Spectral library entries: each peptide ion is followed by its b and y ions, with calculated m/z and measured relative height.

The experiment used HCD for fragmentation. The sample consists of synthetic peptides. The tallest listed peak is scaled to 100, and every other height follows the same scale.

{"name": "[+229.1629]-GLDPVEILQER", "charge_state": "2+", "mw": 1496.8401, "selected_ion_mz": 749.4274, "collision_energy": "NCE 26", "peaks": [[1323.736, 4, "b10"], [1194.693, 2, "b9"], [1098.579, 4, "y9"], [1066.635, 5, "b8"], [983.552, 67, "y8"], [953.551, 4, "b7"], [840.466, 10, "b6"], [787.431, 1, "y6"], [711.424, 3, "b5"], [658.388, 7, "y5"], [545.304, 2, "y4"], [515.303, 100, "b3"], [400.276, 6, "b2"], [304.162, 1, "y2"], [287.192, 3, "b1"], [175.119, 12, "y1"]]}

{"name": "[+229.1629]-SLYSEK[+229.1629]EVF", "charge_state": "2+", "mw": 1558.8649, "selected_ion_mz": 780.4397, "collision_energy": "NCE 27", "peaks": [[1243.677, 4, "y8"], [1130.593, 9, "y7"], [967.530, 10, "y6"], [809.424, 8, "b5"], [751.455, 11, "y4"], [697.900, 100, "b8²⁺"], [680.382, 5, "b4"], [648.366, 51, "b7²⁺"], [593.350, 11, "b3"], [583.845, 11, "b6²⁺"], [430.286, 16, "b2"], [317.202, 17, "b1"]]}

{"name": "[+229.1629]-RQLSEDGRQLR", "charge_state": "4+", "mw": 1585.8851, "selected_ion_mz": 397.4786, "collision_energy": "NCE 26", "peaks": [[537.289, 2, "y9²⁺"], [508.272, 2, "b7²⁺"], [480.746, 11, "y8²⁺"], [479.761, 83, "b6²⁺"], [471.598, 3, "b10³⁺"], [437.230, 2, "y7²⁺"], [433.904, 2, "b9³⁺"], [422.248, 3, "b5²⁺"], [416.262, 3, "y3"], [391.218, 3, "b8³⁺"], [372.709, 3, "y6²⁺"], [315.196, 100, "y5²⁺"], [193.639, 2, "b1²⁺"], [175.119, 3, "y1"]]}

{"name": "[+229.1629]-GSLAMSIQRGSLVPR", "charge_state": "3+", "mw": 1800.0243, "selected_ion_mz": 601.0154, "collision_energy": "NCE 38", "peaks": [[813.964, 12, "b14²⁺"], [776.417, 50, "b6"], [765.437, 62, "b13²⁺"], [715.903, 100, "b12²⁺"], [689.385, 38, "b5"], [659.361, 50, "b11²⁺"], [657.869, 12, "y12²⁺"], [628.378, 62, "y6"], [587.334, 25, "b9²⁺"], [558.345, 88, "b4"], [487.308, 25, "b3"], [272.172, 50, "y2"], [175.119, 62, "y1"]]}